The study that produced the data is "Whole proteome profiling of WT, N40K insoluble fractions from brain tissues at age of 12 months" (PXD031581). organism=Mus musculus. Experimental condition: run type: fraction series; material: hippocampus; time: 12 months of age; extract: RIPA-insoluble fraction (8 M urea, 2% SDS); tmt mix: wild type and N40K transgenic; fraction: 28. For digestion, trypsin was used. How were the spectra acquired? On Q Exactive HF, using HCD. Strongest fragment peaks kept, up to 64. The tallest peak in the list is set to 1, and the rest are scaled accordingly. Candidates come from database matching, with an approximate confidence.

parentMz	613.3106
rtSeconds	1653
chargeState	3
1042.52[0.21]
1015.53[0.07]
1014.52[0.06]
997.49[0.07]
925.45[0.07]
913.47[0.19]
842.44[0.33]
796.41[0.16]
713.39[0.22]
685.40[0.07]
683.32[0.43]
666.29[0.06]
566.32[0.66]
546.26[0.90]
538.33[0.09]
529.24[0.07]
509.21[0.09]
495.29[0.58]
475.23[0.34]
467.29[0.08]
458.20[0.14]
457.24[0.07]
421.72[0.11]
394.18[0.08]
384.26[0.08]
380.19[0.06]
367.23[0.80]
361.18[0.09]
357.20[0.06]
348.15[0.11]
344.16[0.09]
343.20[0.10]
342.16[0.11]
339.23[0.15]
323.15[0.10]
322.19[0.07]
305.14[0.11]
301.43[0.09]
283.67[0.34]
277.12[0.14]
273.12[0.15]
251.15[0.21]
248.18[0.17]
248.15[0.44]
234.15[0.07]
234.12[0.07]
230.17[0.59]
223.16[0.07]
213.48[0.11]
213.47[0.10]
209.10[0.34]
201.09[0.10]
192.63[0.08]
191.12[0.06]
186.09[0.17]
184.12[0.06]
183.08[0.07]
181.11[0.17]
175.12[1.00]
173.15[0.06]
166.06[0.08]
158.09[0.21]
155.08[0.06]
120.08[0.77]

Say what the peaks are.
175.12 is y1 +R, 361.18 is y3 +AD, 475.23 is y4 +N, 546.26 is y5 +A, 683.32 is y6 +H, 342.16 is y6^2, 796.41 is y7 +L, 925.45 is y8 +E, 367.23 is b1 +[TMT6plex]-H, 184.12 is b1^2, 495.29 is b2 +Q, 248.15 is b2^2, 566.32 is b3 +A, 283.67 is b3^2, 713.39 is b4 +F, 357.20 is b4^2, 842.44 is b5 +E, 421.72 is b5^2, 913.47 is b6 +A, 457.24 is b6^2, 1042.52 is b7 +E, 158.09 is y1-17, 273.12 is y2-17, 344.16 is y3-17, 458.20 is y4-17, 529.24 is y5-17, 666.29 is y6-17, 339.23 is a1, 467.29 is a2, 538.33 is a3, 685.40 is a4, 1014.52 is a7, 181.11 is internal-HA-28, 183.08 is internal-EA-18, 186.09 is internal-AN, 201.09 is internal-EA, 209.10 is internal-HA, 223.16 is internal-LH-28, 251.15 is internal-LH, 277.12 is internal-FE, 322.19 is internal-LHA, 323.15 is internal-HAN, 348.15 is internal-AFE, 380.19 is internal-ELH, 394.18 is internal-HANA, 120.08 is immonium F, 230.17 is tag ion, 1015.53 is a7 iso1

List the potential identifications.
[TMT6plex]-HQAFEAELHANADR (confidence 99%)

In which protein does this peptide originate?
Spectrin alpha chain, non-erythrocytic 1 (Sptan1, P16546), residues 1592 to 1605.

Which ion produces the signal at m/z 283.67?
m/z 283.67 is assigned as b3^2, that is, the first 3 residues (HQA), charge 2+.

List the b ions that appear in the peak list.
b1, b2, b3, b4, b5, b6 and b7.

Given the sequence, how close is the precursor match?
From the calculated m/z, 613.3096, an error of +1.6 ppm follows.